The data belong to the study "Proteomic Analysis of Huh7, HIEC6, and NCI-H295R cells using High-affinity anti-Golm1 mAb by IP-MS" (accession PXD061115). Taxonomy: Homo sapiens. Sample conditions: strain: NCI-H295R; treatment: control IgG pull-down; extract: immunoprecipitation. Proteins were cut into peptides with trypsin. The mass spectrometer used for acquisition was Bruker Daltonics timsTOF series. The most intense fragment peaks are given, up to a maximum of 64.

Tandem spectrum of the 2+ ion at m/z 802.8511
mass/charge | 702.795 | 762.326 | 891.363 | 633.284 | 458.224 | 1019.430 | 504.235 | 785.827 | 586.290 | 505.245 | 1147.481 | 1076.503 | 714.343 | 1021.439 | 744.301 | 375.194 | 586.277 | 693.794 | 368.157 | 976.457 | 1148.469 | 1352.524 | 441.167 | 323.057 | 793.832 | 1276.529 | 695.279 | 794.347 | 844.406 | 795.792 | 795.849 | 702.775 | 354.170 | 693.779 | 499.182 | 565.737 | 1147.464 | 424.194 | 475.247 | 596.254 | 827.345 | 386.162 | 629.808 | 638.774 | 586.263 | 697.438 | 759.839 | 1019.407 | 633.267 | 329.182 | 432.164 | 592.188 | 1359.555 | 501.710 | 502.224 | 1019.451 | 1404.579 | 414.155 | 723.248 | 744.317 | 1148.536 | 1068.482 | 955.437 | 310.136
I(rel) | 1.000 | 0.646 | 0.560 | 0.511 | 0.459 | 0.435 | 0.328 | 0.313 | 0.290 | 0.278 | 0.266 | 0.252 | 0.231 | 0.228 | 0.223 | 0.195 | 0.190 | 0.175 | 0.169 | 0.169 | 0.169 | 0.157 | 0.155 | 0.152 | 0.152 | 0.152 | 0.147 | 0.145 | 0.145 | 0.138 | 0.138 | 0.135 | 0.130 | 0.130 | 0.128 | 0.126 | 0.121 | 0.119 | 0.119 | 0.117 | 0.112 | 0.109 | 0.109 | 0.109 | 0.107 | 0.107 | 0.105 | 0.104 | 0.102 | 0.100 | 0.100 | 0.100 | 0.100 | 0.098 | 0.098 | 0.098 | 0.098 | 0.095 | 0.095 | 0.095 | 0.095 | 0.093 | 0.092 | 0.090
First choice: SLQEQQEEEEEAR
Probability correct: 99%
Elemental formula: C63H101N19O30
Explained intensity: 50%
Cleavages seen: 10 of 12
Peptide ends: one end was not made by the enzyme
Identified fragments: 329.182 = b3, 375.194 = y3, 458.224 = b4, 501.710 = y8-NH3++, 504.235 = y4, 565.737 = y9-NH3++, 586.277 = b5, 633.284 = y5, 638.774 = y10++, 693.794 = y11-H2O++, 702.795 = y11++, 714.343 = b6, 744.317 = y6-H2O, 762.326 = y6, 794.347 = parent-NH3++, 891.363 = y7, 1019.430 = y8, 1147.481 = y9, 1276.529 = y10, 1359.555 = b11, 1404.579 = y11